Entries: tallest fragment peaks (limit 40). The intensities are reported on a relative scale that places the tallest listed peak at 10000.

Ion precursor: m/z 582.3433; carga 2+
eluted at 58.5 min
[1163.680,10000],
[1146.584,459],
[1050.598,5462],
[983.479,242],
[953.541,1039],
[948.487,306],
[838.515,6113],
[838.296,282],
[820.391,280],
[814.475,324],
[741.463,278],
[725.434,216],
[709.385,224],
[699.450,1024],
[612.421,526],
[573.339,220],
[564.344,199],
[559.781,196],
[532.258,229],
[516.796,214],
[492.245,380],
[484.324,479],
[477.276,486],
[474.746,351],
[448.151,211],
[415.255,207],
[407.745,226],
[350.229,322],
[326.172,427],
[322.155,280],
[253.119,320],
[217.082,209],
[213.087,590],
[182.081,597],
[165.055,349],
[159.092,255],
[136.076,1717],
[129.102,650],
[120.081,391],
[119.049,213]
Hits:
1. LPDPEKPVRL | 0.99
Modified residues: none
Molecular formula: C53H90N14O15
Precursor mass error: +0.9 ppm
Matched intensity: 71%
Bond coverage: 7 of 9
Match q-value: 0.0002
Protein's organism: Homo sapiens
Neutral mass: 1162.672 Da
Order taken from the database: P7-R9
Assignments: 484.324 y4, 612.421 y5, 741.463 y6, 838.515 y7, 953.541 y8, 477.276 y8++, 1050.598 y9, 326.172 b3, 516.796 b9++, 573.339 precursor-H2O++, 1163.680 precursor, 213.087 PD internal

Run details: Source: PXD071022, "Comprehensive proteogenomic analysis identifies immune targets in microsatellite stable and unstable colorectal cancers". Organism of origin: Homo sapiens. Sample conditions: material: primary tumor tissue (rectum); clinical group: rectum adenocarcinoma; extract: HLA class I peptides (W6/32 immunoprecipitation). No protease digestion was performed before the peptides were measured. Recorded on Orbitrap Ascend.